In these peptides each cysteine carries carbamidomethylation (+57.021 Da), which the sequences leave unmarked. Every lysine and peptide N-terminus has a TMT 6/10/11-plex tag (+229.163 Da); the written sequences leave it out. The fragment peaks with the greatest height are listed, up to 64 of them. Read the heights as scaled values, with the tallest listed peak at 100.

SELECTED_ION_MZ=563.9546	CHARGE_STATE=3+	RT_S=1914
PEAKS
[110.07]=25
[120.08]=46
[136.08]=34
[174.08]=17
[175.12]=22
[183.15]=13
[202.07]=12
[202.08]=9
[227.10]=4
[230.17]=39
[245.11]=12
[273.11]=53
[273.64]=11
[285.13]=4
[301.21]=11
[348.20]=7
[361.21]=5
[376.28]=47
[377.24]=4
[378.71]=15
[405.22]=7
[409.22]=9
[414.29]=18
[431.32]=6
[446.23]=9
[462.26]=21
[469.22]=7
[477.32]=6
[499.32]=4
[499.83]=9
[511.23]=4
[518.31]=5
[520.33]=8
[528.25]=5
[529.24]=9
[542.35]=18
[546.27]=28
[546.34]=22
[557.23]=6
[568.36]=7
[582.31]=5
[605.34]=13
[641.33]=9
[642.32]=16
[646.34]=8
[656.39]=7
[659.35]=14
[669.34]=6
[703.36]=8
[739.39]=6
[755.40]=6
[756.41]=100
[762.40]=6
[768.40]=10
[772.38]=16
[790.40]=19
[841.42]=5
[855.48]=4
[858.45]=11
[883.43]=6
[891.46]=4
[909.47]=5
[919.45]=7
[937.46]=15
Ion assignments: 175.12: y1 +R; 469.22: y3 +FM[Oxidation]; 582.31: y4 +L; 669.34: y5 +S; 301.21: b1 +A; 414.29: b2 +L; 542.35: b3 +Q; 656.39: b4 +N; 858.45: b6 +SD; 405.22: y3-CH4SO; 518.31: y4-CH4SO; 605.34: y5-CH4SO; 768.40: y6-CH4SO; 883.43: y7-CH4SO; 841.42: b6-NH3; 120.08: imm(F); 136.08: imm(Y); 230.17: intact tag
Possible peptides:
  ALQNSDYSLFM[Oxidation]R | confident
PTMs: oxidation on M11
Elemental formula: C71[13C]4H117N18[15N]O23S
Calculated mass: 1688.8395 Da
Mass error: +1.5 ppm
Intensity explained: 30%
Protein match: GNAT family N-acetyltransferase (EU348_10545, A0A411DMJ9)
Stretches of unproven order: S5-D6, F10-M11

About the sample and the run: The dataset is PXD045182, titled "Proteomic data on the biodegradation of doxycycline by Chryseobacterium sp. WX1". The specimen is from Chryseobacterium sp. P567. Sample details: strain: WX1; material: cells; time: 24 h; medium: doxycycline degradation medium. Protein cleavage by trypsin. The peptide ions were fragmented by HCD; the mass spectrometer was Orbitrap Exploris 480.